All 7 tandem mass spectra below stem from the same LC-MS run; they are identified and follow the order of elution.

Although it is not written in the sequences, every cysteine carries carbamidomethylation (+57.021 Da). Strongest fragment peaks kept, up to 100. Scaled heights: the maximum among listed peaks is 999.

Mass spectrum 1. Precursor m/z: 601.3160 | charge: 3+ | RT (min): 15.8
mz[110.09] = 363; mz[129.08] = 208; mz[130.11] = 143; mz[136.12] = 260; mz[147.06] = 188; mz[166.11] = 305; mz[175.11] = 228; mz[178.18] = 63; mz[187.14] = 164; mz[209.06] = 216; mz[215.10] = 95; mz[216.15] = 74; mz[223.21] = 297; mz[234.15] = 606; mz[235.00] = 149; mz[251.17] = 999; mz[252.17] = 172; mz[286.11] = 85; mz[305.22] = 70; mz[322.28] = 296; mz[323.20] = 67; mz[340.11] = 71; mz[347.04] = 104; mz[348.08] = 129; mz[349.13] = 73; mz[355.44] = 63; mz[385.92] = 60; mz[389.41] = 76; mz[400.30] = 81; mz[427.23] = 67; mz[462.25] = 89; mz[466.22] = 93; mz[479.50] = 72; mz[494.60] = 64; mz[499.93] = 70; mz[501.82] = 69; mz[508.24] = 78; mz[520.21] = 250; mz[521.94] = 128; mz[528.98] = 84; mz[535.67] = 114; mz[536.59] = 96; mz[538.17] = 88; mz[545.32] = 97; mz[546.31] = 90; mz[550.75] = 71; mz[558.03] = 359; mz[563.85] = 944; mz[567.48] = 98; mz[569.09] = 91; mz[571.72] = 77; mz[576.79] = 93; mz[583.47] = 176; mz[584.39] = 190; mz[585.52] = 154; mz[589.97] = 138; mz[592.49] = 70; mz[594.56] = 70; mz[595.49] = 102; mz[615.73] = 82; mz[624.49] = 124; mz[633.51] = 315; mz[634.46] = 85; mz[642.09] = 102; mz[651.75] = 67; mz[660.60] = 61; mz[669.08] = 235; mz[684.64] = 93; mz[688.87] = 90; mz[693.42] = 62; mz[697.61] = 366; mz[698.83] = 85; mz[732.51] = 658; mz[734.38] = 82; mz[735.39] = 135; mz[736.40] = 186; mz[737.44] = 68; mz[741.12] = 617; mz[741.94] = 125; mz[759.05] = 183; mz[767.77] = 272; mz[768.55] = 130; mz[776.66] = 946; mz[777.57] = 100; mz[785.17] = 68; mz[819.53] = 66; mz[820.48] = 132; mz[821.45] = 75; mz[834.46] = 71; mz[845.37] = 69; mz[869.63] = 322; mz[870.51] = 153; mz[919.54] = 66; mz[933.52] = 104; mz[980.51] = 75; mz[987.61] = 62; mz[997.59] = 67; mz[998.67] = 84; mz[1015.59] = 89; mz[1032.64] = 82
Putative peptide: LHASGPNQQHVINTASK
How sure: confident, 99%
Identified fragments: 110.09 (imm. H) | 129.08 (y1-H2O) | 147.06 (y1) | 223.21 (a2) | 234.15 (y2) | 251.17 (b2) | 305.22 (y3) | 322.28 (b3) | 466.22 (b5) | 520.21 (y5) | 545.32 (b6-H2O) | 595.49 (p-H2O+++) | 633.51 (y6) | 634.46 (y6 13C) | 642.09 (b12++) | 669.08 (y12++) | 697.61 (y13++) | 732.51 (y7) | 741.12 (y14++) | 776.66 (y15++) | 785.17 (b15++) | 869.63 (y8) | 870.51 (y8 13C) | 933.52 (b9) | 997.59 (y9)

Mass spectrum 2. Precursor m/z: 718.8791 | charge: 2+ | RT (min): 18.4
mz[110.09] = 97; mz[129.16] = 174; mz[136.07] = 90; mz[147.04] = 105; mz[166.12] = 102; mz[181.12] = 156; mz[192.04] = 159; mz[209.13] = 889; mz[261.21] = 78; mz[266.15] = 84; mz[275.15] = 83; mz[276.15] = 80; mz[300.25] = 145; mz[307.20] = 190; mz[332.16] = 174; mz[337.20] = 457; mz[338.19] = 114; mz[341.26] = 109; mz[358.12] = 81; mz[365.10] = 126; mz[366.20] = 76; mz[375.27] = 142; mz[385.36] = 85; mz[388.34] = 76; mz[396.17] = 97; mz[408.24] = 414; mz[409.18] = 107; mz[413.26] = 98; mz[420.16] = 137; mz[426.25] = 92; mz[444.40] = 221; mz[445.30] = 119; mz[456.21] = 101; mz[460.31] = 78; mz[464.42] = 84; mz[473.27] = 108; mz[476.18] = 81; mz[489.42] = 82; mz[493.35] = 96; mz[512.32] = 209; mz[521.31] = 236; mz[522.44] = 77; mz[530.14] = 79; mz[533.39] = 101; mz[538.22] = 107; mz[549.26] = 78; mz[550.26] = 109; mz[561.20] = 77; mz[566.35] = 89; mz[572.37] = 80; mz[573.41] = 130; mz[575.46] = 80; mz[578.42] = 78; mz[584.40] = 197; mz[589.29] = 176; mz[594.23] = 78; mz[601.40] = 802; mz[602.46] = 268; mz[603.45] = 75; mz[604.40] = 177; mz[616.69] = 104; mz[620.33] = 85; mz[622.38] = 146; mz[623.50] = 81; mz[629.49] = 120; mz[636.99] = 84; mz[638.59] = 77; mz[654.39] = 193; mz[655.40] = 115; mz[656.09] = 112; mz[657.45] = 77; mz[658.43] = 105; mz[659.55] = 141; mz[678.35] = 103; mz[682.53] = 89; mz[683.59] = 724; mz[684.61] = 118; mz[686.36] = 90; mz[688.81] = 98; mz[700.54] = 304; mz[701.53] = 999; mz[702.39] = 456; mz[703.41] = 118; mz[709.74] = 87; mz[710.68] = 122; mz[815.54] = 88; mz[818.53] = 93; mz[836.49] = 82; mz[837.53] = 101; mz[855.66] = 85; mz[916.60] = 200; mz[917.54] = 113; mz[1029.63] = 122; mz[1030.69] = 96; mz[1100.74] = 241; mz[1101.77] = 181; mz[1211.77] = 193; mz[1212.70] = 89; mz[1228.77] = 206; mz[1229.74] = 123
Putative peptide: AHQAITLTPENNK
How sure: confident, 99%
Identified fragments: 110.09 (imm. H) | 129.16 (y1-H2O) | 147.04 (y1) | 181.12 (a2) | 209.13 (b2) | 261.21 (y2) | 337.20 (b3) | 375.27 (y3) | 408.24 (b4) | 409.18 (b4 13C) | 493.35 (a5) | 521.31 (b5) | 522.44 (b5 13C) | 601.40 (y5) | 602.46 (y5 13C) | 604.40 (b6-H2O) | 622.38 (b6) | 683.59 (y12++) | 702.39 (y6) | 703.41 (y6 13C) | 815.54 (y7) | 818.53 (b8-H2O) | 836.49 (b8) | 916.60 (y8) | 917.54 (y8 13C) | 1029.63 (y9) | 1030.69 (y9 13C) | 1100.74 (y10) | 1101.77 (y10 13C) | 1228.77 (y11) | 1229.74 (y11 13C)

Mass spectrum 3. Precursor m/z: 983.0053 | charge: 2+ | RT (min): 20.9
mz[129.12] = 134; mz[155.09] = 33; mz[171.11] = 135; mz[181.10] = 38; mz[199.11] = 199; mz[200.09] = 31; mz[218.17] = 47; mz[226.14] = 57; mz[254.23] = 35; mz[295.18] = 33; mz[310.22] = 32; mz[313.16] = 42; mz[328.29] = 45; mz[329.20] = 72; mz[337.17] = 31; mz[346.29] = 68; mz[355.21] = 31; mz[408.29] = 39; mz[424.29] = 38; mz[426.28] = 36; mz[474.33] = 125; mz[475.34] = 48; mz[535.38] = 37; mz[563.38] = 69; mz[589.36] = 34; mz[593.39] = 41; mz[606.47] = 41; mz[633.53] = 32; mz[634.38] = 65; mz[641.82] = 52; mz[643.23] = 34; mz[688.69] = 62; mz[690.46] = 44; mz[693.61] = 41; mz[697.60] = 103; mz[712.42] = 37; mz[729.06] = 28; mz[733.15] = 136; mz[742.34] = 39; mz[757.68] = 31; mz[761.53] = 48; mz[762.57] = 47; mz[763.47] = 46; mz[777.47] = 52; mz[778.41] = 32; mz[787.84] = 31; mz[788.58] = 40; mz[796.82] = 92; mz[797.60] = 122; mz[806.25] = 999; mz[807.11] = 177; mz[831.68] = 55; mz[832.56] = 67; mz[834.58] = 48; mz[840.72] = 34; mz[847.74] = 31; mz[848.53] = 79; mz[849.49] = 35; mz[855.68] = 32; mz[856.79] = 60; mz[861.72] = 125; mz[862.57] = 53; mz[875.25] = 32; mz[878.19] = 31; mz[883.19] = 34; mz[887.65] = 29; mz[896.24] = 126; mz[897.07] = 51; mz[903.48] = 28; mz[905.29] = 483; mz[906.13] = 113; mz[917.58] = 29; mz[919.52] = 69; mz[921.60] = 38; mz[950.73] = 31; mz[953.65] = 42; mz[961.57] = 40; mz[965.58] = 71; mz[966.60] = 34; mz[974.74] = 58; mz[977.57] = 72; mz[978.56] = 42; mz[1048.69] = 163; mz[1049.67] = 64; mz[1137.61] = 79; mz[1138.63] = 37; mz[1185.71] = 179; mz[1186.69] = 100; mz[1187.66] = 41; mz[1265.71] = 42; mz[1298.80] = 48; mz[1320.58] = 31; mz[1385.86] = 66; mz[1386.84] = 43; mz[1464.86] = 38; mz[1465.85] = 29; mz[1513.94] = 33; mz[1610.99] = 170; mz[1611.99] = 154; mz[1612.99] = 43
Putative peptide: GVPTPGASLHAEASTDKQAK
How sure: confident, 99%
Identified fragments: 129.12 (a2 or y1-H2O) | 218.17 (y2) | 226.14 (a3) | 254.23 (b3) | 328.29 (y3-H2O) | 329.20 (y3-NH3) | 337.17 (b4-H2O) | 346.29 (y3) | 355.21 (b4) | 424.29 (a5) | 474.33 (y4) | 475.34 (y4 13C) | 589.36 (y5) | 690.46 (y6) | 777.47 (y7) | 778.41 (y7 13C) | 806.25 (y16++) | 848.53 (y8) | 849.49 (y8 13C) | 896.24 (y18-H2O++) | 905.29 (y18++) | 917.58 (b10) | 977.57 (y9) | 978.56 (y9 13C) | 1048.69 (y10) | 1049.67 (y10 13C) | 1185.71 (y11) | 1186.69 (y11 13C) | 1298.80 (y12) | 1385.86 (y13) | 1386.84 (y13 13C) | 1513.94 (y15) | 1610.99 (y16) | 1611.99 (y16 13C)

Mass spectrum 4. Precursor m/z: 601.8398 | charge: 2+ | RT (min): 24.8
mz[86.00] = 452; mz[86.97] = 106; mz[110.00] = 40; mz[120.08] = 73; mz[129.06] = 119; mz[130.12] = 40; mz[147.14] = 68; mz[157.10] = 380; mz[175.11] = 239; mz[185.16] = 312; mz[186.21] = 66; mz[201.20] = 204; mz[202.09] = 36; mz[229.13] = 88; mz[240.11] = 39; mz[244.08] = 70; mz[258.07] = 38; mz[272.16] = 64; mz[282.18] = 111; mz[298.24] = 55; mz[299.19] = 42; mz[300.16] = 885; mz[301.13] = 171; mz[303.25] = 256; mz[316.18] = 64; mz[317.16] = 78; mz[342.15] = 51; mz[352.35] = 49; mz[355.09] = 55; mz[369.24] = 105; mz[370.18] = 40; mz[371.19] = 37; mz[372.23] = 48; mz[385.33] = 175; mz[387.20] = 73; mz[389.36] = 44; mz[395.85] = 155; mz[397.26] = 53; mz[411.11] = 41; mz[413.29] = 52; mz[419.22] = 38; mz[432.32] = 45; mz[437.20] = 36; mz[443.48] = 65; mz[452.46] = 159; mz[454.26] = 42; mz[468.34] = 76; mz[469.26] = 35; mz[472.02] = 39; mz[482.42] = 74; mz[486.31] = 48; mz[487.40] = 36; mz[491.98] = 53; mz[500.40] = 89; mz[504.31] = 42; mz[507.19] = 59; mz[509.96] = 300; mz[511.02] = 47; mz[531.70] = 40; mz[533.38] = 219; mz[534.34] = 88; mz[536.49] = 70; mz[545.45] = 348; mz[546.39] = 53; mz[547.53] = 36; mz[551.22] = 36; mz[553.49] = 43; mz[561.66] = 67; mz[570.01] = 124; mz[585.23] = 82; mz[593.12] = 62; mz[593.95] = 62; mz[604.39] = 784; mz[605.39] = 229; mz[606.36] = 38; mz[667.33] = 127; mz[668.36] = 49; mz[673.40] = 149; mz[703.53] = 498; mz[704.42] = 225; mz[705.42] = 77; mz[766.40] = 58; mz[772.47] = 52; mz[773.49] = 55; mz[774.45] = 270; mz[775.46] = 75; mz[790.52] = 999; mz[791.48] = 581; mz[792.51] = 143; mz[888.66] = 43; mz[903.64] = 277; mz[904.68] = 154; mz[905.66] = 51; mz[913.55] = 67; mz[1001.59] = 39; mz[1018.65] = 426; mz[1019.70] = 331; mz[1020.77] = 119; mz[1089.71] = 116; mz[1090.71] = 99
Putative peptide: LADLSVATEKR
How sure: confident, 99%
Identified fragments: 157.10 (a2) | 175.11 (y1) | 185.16 (b2) | 272.16 (a3) | 282.18 (b3-H2O) | 300.16 (b3) | 303.25 (y2) | 385.33 (a4) | 395.85 (y7++) | 413.29 (b4) | 432.32 (y3) | 452.46 (y8++) | 482.42 (b5-H2O) | 500.40 (b5) | 509.96 (y9++) | 533.38 (y4) | 534.34 (y4 13C) | 545.45 (y10++) | 604.39 (y5) | 605.39 (y5 13C) | 703.53 (y6) | 704.42 (y6 13C) | 772.47 (y7-H2O) | 773.49 (y7-NH3) | 790.52 (y7) | 791.48 (y7 13C) | 903.64 (y8) | 904.68 (y8 13C) | 1001.59 (y9-NH3) | 1018.65 (y9) | 1019.70 (y9 13C) | 1089.71 (y10) | 1090.71 (y10 13C)

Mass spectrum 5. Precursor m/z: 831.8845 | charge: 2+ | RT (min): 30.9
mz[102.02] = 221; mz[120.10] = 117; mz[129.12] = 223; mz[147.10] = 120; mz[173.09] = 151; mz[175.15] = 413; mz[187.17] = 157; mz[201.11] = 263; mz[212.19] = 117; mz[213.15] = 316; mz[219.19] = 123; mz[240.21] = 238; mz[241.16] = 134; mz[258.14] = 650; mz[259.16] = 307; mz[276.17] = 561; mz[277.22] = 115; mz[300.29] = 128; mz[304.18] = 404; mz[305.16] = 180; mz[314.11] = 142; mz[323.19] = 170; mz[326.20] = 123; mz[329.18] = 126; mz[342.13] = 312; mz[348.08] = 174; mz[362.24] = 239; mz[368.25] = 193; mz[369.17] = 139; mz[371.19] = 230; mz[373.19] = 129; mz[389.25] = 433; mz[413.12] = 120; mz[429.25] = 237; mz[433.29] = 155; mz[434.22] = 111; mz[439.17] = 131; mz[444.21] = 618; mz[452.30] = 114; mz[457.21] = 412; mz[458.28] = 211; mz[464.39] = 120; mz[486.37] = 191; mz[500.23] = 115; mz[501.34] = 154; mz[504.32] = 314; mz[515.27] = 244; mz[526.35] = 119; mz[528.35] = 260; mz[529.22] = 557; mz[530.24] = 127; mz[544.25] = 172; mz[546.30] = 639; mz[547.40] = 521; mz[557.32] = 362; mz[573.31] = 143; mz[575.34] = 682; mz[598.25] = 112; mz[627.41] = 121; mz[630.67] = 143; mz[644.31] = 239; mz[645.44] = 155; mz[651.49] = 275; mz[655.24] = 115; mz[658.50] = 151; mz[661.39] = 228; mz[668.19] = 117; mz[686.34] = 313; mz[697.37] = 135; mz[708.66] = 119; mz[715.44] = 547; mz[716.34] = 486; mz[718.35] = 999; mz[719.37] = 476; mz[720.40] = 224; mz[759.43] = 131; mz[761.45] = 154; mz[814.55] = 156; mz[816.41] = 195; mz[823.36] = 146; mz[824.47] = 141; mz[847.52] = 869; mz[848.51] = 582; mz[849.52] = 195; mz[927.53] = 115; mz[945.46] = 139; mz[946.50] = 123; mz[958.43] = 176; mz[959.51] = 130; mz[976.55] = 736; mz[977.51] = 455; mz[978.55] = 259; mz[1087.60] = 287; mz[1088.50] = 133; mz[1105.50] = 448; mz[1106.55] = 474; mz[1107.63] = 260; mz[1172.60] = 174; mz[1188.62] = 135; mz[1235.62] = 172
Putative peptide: FVDIDKEGEEGGPDR
How sure: confident, 99%
Identified fragments: 175.15 (y1) | 219.19 (a2) | 362.24 (b3) | 444.21 (y4) | 457.21 (b4-H2O) | 501.34 (y5) | 651.49 (y12++) | 718.35 (b6) | 719.37 (b6 13C) | 759.43 (y7) | 816.41 (y8) | 847.52 (b7) | 848.51 (b7 13C) | 945.46 (y9) | 1188.62 (y11)

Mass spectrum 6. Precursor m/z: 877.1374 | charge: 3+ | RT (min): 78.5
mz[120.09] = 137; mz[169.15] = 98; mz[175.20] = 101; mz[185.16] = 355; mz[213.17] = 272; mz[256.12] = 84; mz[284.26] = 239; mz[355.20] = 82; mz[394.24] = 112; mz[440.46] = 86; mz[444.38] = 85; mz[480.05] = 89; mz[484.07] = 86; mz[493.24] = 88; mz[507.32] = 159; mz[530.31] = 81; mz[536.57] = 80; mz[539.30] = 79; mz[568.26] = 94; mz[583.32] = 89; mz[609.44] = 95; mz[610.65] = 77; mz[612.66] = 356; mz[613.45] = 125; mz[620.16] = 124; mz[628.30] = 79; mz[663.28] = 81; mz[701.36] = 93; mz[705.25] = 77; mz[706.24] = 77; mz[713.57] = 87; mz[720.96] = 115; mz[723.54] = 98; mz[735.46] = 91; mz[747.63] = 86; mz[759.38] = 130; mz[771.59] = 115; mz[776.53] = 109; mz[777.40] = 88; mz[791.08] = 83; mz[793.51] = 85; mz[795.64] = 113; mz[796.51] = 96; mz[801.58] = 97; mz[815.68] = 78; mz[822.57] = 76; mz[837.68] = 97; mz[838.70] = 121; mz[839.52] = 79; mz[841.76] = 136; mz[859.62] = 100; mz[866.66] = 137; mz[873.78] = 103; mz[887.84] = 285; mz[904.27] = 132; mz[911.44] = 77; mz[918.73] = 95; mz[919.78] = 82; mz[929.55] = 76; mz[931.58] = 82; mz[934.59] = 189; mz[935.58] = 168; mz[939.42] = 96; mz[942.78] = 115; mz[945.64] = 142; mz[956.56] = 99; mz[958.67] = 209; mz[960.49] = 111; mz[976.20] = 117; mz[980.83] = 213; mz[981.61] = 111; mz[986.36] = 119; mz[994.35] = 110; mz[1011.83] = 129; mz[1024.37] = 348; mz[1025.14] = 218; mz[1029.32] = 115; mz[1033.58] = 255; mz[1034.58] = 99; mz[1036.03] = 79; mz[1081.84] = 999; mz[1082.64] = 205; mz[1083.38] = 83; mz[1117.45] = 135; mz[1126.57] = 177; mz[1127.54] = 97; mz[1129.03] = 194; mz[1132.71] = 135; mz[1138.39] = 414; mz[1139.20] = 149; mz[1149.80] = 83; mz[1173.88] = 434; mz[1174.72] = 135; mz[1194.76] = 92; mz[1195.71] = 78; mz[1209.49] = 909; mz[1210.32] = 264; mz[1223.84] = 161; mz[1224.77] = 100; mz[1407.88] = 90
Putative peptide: VLAALDSADALRPIPPAPSTYTYAR
How sure: confident, 99%
Identified fragments: 175.20 (y1) | 185.16 (a2) | 213.17 (b2) | 284.26 (b3) | 355.20 (b4) | 583.32 (b6) | 612.66 (y11++) | 795.64 (y14++) | 887.84 (y16++) | 980.83 (y18++) | 1024.37 (y19++) | 1081.84 (y20++) | 1126.57 (y10) | 1127.54 (y10 13C) | 1138.39 (y21++) | 1173.88 (y22++) | 1209.49 (y23++)

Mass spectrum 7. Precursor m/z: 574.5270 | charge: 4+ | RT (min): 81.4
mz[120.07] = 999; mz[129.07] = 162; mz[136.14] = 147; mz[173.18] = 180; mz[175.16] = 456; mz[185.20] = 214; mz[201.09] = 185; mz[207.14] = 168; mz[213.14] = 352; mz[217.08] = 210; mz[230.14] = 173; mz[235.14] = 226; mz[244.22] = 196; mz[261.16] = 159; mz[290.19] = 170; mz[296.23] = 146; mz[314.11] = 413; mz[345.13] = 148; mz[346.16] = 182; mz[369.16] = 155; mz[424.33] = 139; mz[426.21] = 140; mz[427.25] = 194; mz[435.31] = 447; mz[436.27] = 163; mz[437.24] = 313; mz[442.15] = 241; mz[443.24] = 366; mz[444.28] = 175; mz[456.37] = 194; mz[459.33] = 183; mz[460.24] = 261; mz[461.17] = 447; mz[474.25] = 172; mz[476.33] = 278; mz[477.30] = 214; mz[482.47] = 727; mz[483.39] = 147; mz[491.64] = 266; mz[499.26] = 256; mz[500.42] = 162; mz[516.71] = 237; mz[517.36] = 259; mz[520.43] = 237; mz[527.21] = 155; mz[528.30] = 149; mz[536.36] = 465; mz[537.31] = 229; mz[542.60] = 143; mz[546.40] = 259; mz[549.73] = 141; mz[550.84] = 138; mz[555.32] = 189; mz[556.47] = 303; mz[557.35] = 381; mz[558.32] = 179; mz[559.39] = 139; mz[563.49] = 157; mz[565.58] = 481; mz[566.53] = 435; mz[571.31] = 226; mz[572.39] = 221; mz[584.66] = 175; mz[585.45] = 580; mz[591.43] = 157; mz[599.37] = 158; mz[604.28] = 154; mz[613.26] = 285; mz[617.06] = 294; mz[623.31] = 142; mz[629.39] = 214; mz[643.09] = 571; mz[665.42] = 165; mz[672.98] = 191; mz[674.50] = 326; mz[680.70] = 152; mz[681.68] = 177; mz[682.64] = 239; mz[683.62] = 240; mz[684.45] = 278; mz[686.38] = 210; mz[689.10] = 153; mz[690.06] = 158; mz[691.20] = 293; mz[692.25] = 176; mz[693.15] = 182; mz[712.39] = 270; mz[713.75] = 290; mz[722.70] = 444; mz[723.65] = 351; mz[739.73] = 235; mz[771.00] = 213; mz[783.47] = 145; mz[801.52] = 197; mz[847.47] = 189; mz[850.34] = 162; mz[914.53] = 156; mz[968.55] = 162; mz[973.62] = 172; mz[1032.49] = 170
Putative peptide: EGGFSLFLPDTVNAAM(+15.99)GHPYR
How sure: confident, 99%
Identified fragments: 120.07 (imm. F) | 136.14 (imm. Y) | 175.16 (y1) | 244.22 (b3) | 435.31 (y3) | 436.27 (y3 13C) | 482.47 (y13+++) | 617.06 (y11++) | 629.39 (y5) | 674.50 (y12++) | 722.70 (y13++ or y20+++) | 847.47 (y7) | 1032.49 (y9)

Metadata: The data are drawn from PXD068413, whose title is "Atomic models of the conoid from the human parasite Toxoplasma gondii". The sample was sourced from Toxoplasma gondii. Proteins were proteolysed with trypsin. Acquired on Orbitrap Eclipse. Expect fragment mass errors of up to 0.5 m/z.